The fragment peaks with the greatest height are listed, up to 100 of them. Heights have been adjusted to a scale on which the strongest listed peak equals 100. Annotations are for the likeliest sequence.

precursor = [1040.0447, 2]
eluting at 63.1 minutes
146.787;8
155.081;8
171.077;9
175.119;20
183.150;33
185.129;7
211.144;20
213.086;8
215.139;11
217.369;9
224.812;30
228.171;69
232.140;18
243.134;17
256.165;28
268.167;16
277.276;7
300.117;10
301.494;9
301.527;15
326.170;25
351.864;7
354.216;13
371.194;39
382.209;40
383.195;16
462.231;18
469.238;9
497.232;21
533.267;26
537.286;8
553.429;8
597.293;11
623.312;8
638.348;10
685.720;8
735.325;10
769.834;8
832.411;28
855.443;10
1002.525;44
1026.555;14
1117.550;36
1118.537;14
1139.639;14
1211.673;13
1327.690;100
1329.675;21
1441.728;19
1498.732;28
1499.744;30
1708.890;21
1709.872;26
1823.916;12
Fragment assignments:
m/z 175.12: y1
m/z 232.14: y2
m/z 462.23: y4
m/z 533.27: y5
m/z 832.41: y8
m/z 1002.53: y10
m/z 1117.55: y11
m/z 1327.69: y13
m/z 1441.73: y14
m/z 1708.89: y17
m/z 1823.92: y18
m/z 256.17: b2
m/z 371.19: b3
m/z 638.35: b6
m/z 228.17: a2
m/z 183.15: internal-PL-CO
m/z 185.13: internal-IA
m/z 211.14: internal-PL
m/z 213.09: internal-DP
m/z 215.14: internal-EI-CO
m/z 243.13: internal-EI
m/z 268.17: internal-PLG
m/z 326.17: internal-DPL
m/z 382.21: internal-PLGN
m/z 383.20: internal-DPLG
Putative IDs:
- [+57.0215]-VVDPLGNPIDGLGEIATEGR, 65%
- something unlisted, 35%
Neutral mass: 2078.075 Da

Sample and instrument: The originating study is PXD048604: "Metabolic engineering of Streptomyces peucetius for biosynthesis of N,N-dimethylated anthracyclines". Sample species: Streptomyces peucetius subsp. caesius. The proteins had been digested by trypsin. Acquisition: HCD on Q Exactive HF.